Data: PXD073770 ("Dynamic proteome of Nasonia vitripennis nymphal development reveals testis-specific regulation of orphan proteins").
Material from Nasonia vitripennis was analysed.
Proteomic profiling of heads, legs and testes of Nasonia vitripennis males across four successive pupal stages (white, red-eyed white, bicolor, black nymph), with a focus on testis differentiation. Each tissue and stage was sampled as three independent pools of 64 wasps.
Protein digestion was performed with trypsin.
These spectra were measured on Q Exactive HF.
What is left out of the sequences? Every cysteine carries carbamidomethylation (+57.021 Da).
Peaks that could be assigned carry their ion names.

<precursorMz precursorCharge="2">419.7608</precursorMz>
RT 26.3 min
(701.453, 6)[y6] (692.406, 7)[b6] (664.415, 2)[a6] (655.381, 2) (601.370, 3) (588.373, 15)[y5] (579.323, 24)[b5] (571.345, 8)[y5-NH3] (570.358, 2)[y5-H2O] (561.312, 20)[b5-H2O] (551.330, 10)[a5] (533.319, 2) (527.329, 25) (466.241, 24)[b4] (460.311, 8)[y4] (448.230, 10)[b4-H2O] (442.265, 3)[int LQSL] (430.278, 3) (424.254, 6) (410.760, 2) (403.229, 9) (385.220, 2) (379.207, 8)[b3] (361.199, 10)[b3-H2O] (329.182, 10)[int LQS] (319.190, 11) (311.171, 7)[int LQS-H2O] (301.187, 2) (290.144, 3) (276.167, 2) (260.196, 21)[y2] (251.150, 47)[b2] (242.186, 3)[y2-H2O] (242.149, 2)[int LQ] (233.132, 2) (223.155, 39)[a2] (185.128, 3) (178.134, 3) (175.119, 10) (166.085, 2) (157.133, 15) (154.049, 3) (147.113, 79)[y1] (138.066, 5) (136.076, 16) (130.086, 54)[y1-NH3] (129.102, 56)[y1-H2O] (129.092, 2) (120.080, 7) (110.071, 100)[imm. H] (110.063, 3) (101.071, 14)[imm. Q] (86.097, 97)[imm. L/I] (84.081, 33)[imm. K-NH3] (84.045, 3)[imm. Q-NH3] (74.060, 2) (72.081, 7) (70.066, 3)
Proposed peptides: {"HLQSLLK": "99%"}
Modified residues: none | Chemical formula: C38H67N11O10 | Monoisotopic mass: 837.5072 Da | Matched intensity: 82% | Cleavages seen: 6 of 6 | Source protein: transketolase (100115215, A0A7M7G1J0) | Organism: Nasonia vitripennis | Measured neutral mass: 837.507 Da | Stretches of unproven order: none